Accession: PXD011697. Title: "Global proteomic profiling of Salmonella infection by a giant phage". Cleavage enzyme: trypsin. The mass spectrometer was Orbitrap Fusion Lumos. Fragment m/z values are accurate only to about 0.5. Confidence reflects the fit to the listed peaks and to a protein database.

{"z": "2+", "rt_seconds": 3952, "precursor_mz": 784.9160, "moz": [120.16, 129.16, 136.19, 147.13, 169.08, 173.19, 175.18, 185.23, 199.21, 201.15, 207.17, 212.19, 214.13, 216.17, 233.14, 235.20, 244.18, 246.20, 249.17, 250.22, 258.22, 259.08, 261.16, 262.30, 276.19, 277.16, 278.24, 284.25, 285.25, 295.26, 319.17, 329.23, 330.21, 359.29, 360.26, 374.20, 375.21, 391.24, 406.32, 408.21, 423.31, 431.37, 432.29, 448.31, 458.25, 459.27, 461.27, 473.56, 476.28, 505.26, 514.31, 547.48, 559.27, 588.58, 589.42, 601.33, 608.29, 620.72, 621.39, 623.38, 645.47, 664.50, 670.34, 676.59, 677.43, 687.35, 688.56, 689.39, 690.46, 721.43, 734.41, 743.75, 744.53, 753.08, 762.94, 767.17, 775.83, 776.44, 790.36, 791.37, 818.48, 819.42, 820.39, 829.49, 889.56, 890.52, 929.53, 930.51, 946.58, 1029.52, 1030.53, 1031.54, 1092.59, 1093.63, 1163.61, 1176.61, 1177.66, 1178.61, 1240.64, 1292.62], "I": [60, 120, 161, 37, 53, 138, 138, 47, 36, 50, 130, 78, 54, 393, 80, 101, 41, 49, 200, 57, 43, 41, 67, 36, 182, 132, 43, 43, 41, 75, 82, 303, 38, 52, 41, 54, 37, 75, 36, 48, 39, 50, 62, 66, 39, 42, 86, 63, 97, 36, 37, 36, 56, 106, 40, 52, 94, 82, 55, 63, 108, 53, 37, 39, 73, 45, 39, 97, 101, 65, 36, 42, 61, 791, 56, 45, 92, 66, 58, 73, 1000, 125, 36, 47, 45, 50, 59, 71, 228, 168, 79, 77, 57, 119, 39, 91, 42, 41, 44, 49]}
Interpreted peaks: 175.18 = y1, 246.20 = y2, 374.20 = y3, 461.27 = y4, 608.29 = y5, 721.43 = y6, 818.48 = y7, 946.58 = y8, 1093.63 = y9, 1240.64 = y10, 620.72 = y10(2+), 677.43 = y11(2+), 216.17 = b2, 329.23 = b3, 476.28 = b4, 623.38 = b5, 929.53 = y8-17, 199.21 = b2-17, 458.25 = b4-18, 459.27 = b4-17, 448.31 = a4, 775.83 = precursor-18(2+), 120.16 = Imm-F, 819.42 = y7 M+1
Candidates:
  TNLFM[Oxidation]KPIFSQAR: very strong
Modifications: oxidation on M5; Formula: C71H113N19O19S; Error: -0.4 ppm; Explained intensity: 37%; Bonds covered: 11 of 12; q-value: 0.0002; Observed mass: 1567.817 Da; Order taken from the database: T1-N2